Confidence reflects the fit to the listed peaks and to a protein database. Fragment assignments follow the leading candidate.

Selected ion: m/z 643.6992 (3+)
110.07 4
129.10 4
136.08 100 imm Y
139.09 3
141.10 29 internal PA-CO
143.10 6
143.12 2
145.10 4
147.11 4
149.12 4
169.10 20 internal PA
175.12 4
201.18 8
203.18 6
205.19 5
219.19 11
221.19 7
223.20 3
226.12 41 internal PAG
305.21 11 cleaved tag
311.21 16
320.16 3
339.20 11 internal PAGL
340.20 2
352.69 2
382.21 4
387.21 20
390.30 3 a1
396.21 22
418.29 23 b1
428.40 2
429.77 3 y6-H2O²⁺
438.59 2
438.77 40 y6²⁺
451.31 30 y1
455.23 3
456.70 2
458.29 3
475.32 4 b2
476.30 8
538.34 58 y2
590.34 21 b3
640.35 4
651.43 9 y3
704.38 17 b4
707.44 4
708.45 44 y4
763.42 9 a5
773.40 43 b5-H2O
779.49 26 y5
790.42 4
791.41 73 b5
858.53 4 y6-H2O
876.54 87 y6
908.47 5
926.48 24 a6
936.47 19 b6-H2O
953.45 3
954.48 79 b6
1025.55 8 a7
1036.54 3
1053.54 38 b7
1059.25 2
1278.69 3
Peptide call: [iTRAQ8plex]-LGDNSYVPAGLSK[iTRAQ8plex]
P(correct): 99%
Modifications: an iTRAQ 8-plex tag on the N-terminus and an iTRAQ 8-plex tag on K13 | Theoretical neutral mass: 1928.0829 Da | Precursor mass error: -3.7 ppm | Share of listed intensity explained: 82% | Measured neutral mass: 1928.076 Da | Stretches of unproven order: none

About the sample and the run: Organism: Phaeodactylum tricornutum. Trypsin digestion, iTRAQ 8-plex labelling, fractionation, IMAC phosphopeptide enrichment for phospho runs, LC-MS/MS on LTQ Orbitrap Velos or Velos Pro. Acquisition instrument: LTQ Orbitrap Velos.